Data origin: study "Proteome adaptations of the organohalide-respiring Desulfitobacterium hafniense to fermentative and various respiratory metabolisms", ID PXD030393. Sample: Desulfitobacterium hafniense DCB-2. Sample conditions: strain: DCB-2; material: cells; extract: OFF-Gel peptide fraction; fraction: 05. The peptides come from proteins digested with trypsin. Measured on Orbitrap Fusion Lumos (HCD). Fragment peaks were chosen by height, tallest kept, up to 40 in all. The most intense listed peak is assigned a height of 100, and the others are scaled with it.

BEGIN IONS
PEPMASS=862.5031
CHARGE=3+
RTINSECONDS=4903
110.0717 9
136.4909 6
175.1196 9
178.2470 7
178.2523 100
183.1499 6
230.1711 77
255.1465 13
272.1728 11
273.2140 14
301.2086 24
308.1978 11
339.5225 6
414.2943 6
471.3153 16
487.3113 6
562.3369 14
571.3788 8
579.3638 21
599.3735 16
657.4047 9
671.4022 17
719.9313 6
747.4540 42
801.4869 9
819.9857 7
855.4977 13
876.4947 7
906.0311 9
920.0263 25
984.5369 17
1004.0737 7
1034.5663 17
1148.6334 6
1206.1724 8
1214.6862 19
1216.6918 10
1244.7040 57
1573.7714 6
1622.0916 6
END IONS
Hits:
* [+229.1629]-ALGQQQEK[+229.1629]PLSAEPAPPLPR (confident, 99%)
Modified residues: a TMT 6/10/11-plex tag on the N-terminus and a TMT 6/10/11-plex tag on K8
Theoretical neutral mass: 2584.4743 Da
Precursor mass error: +5.1 ppm
Bond coverage: 15 of 19
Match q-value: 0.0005
Measured neutral mass: 2584.487 Da
Labelled peaks: 175.1196 y1; 272.1728 y2; 579.3638 y5; 747.4540 y7; 876.4947 y8; 1034.5663 y10; 1244.7040 y12; 801.4869 y13++; 301.2086 b1; 414.2943 b2; 471.3153 b3; 599.3735 b4; 855.4977 b6; 984.5369 b7; 671.4022 b8++; 719.9313 b9++; 819.9857 b11++; 920.0263 b13++; 1004.0737 b15++; 255.1465 y2-NH3; 562.3369 y5-NH3; 273.2140 a1; 571.3788 a4; 308.1978 PPL internal; 487.3113 EK[+229.1629] internal; 230.1711 intact tag